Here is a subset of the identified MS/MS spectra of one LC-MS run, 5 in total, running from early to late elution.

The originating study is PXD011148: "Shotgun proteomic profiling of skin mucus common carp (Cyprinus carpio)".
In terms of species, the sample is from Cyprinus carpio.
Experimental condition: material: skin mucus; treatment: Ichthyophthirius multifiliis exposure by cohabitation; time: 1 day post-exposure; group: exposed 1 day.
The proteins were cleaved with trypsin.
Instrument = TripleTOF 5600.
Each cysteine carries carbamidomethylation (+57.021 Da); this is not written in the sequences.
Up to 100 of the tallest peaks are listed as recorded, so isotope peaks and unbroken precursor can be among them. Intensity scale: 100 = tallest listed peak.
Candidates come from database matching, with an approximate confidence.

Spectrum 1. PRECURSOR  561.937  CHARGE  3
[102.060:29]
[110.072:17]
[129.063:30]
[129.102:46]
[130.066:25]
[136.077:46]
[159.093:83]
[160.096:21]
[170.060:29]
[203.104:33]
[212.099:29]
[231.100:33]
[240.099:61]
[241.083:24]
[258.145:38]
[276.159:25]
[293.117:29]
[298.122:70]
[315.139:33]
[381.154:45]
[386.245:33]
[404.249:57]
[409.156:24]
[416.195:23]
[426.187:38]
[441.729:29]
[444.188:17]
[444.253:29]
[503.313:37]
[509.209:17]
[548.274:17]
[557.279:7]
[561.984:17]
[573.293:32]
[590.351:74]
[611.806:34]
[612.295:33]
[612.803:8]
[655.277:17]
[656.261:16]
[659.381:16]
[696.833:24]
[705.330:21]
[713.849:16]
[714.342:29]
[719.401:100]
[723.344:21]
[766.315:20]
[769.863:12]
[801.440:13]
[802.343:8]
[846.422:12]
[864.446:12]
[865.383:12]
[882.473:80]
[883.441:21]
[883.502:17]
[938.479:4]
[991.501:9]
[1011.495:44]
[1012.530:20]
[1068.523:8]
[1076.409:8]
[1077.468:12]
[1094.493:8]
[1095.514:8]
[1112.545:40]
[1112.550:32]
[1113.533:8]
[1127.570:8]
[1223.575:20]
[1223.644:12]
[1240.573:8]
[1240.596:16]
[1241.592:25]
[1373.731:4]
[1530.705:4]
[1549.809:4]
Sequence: EQWQTEYESVKEK [very high, 99%]
Order not shown by the fragments: E1-Q2, E12-K13
Matched peaks:
276.159 y2
404.249 y3
503.313 y4
590.351 y5
719.401 y6
882.473 y7
441.729 y7 2+
1011.495 y8
1112.545 y9
1240.596 y10
713.849 y11 2+
444.188 b3
802.343 b6
129.102 y1-H2O
258.145 y2-H2O
386.245 y3-H2O
864.446 y7-H2O
1095.514 y9-NH3
548.274 y9-NH3 2+
1223.575 y10-NH3
611.806 y10-H2O 2+
612.295 y10-NH3 2+
705.330 y11-NH3 2+
240.099 b2-H2O
241.083 b2-NH3
655.277 b5-H2O
656.261 b5-NH3
416.195 a3
203.104 internal-TE-CO
231.100 internal-TE
136.077 Y immonium
159.093 W immonium
160.096 W immonium isotope
1241.592 y10 isotope

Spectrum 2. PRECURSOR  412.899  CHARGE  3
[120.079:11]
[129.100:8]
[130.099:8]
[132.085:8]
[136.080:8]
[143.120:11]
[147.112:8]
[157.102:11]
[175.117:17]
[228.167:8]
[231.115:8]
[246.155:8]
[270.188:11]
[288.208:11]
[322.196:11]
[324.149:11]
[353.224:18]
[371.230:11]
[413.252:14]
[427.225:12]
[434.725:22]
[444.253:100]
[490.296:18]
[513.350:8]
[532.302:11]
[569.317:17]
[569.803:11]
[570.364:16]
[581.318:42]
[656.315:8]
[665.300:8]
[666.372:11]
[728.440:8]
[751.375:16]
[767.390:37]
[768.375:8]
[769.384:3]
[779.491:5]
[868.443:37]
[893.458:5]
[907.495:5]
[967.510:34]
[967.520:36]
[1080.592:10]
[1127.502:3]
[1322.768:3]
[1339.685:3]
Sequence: VGIVTWHPTAR [very high, 99%]
Order not shown by the fragments: P8-T9
Matched peaks:
175.117 y1
246.155 y2
444.253 y4
581.318 y5
767.390 y6
868.443 y7
434.725 y7 2+
967.510 y8
1080.592 y9
569.317 y10 2+
427.225 y4-NH3
129.100 a2
371.230 internal-GIVT

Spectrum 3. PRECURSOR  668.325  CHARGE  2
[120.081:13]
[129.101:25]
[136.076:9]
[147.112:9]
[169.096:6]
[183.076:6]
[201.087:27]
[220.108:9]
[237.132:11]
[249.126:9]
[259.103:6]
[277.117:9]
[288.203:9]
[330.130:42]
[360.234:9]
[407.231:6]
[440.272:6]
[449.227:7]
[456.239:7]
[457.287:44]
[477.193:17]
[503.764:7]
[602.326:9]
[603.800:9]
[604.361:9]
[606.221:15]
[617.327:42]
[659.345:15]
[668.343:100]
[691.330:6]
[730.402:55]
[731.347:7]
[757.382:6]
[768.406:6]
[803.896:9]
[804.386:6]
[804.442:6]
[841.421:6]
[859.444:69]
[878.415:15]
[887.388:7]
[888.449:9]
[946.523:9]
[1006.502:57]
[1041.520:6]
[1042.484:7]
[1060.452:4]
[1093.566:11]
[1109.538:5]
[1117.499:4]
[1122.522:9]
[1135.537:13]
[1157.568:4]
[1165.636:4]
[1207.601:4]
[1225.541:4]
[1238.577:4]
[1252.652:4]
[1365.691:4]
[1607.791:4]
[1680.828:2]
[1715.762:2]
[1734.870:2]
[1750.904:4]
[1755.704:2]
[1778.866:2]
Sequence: [Acetyl]-SAEFELCPGRK [very high, 99%]
Order not shown by the fragments: G9-R10
Matched peaks:
147.112 y1
360.234 y3
457.287 y4
617.327 y5
730.402 y6
859.444 y7
1006.502 y8
503.764 y8 2+
1135.537 y9
603.800 y10 2+
201.087 b2
330.130 b3
477.193 b4
129.101 y1-H2O
841.421 y7-H2O
183.076 b2-H2O
277.117 internal-EF
120.081 F immonium

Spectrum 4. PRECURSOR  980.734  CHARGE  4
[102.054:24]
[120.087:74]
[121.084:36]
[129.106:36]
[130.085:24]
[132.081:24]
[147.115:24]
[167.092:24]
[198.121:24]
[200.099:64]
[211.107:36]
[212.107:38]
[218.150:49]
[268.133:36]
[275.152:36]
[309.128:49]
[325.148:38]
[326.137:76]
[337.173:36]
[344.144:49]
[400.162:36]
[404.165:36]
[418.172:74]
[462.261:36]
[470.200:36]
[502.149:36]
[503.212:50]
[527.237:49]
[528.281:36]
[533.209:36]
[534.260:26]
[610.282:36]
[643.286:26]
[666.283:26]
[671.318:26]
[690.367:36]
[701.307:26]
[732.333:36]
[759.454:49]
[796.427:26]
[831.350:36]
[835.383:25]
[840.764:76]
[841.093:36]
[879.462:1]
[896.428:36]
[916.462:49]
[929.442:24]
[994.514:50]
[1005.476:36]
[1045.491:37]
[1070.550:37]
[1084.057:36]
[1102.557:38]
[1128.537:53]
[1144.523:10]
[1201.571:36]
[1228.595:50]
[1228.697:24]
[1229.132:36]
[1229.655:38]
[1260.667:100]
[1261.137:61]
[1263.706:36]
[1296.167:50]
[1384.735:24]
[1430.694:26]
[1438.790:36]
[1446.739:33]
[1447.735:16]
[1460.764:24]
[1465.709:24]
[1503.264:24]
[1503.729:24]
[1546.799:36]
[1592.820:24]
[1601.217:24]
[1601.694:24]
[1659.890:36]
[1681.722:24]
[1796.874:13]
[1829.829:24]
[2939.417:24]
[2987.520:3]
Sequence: AQMSGQVNVEVDAAPQQDLSKIM[Oxidation]AEIRDQYEAVAAK [high, 90%]
Order not shown by the fragments: A1-Q2, M3-S4, G5-V9, E10-A13, P15-Q17, D18-D28, Q29-A34
Matched peaks:
147.115 y1
218.150 y2
879.462 y8
1084.057 y19 2+
1260.667 y22 2+
840.764 y22 3+
1296.167 y23 2+
1503.264 y27 2+
200.099 b2
418.172 b4
130.085 y1-NH3
1446.739 y13-NH3
1546.799 y14-CH4SO
2987.520 y27-H2O
400.162 b4-H2O
326.137 internal-EVD-H2O
344.144 internal-EVD
404.165 internal-QMSG
102.054 E immonium
841.093 y22 3+ isotope
1447.735 y13-NH3 isotope

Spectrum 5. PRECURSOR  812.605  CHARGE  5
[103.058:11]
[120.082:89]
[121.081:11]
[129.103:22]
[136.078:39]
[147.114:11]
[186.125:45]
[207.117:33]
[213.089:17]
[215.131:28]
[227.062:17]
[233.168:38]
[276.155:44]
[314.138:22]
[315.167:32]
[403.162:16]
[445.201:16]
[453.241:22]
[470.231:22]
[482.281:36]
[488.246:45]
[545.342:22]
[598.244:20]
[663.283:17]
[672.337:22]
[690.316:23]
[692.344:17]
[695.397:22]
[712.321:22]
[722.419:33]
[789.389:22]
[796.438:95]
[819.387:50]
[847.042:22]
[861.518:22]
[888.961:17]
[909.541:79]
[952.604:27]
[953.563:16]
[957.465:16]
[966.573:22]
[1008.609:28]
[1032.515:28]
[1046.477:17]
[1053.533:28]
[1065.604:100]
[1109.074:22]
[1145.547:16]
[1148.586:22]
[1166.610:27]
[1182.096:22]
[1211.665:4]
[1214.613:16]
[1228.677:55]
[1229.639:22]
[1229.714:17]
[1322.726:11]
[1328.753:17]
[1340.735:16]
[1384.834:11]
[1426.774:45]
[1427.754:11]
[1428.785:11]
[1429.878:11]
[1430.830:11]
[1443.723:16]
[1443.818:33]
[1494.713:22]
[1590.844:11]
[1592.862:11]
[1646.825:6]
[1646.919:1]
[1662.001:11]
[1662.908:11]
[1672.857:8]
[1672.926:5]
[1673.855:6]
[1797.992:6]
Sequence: [Acetyl]-SDEGKLFVGGLSFDTTEQSLEDAFSKYGVITNVHVAR [high, 90%]
Order not shown by the fragments: S1-F7, V8-G9, L11-D14, E17-Q18, S19-E21, D22-A23, S25-K26, N32-V33, H34-R37
Matched peaks:
482.281 y4
695.397 y6
796.438 y7
909.541 y8
1008.609 y9
1065.604 y10
1228.677 y11
1443.818 y13
722.419 y13 2+
1590.844 y14
888.961 y16 2+
1053.533 y19 2+
1182.096 y21 2+
819.387 b7
488.246 b9 2+
1032.515 b10
1494.713 b14
1211.665 y11-NH3
1426.774 y13-NH3
1109.074 y20-NH3 2+
227.062 b2-H2O
957.465 b9-H2O
1214.613 b12-H2O
789.389 b15-H2O 2+
186.125 internal-GK
315.167 internal-EGK
120.082 F immonium
136.078 Y immonium